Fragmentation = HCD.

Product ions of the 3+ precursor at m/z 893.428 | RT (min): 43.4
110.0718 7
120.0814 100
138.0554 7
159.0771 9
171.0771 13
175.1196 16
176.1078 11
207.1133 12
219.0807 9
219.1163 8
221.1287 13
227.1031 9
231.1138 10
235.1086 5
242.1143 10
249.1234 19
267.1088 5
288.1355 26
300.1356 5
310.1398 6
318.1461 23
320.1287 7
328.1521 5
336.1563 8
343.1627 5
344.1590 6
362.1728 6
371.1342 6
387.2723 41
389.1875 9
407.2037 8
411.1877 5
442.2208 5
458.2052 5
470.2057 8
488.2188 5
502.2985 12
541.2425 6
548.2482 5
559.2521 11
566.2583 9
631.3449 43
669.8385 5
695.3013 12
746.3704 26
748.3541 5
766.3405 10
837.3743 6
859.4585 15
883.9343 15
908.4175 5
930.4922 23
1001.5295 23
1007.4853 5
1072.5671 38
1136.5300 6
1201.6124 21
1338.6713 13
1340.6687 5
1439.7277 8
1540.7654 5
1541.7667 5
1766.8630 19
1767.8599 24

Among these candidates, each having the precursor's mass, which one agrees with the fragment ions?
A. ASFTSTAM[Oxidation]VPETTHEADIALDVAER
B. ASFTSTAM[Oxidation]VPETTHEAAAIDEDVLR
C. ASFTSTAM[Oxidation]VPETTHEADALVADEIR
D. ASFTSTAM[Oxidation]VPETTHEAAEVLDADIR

Answer: B, ASFTSTAM[Oxidation]VPETTHEAAAIDEDVLR.

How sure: 99%
Marked peaks:
imm(H)	110.0718
imm(F)	120.0814
b2	159.0771
y1	175.1196
int SF-CO	207.1133
int AM[Oxidation]	219.0807
int FT-CO	221.1287
int PE	227.1031
int FT-H2O	231.1138
int SF	235.1086
int FT	249.1234
int HE	267.1088
b3-H2O	288.1355
int PET-H2O	310.1398
int SFT-H2O	318.1461
int TAM[Oxidation]	320.1287
int PET	328.1521
int SFT	336.1563
int EAAA	343.1627
y3	387.2723
b4-H2O	389.1875
y4	502.2985
int PETTH	566.2583
y5	631.3449
y12^2	669.8385
int PETTHE	695.3013
y6	746.3704
y7	859.4585
y16^2	883.9343
y8	930.4922
y9	1001.5295
y10	1072.5671
y11	1201.6124
y12	1338.6713
y13	1439.7277
y14	1540.7654
y14+i	1541.7667
y16	1766.8630
y16+i	1767.8599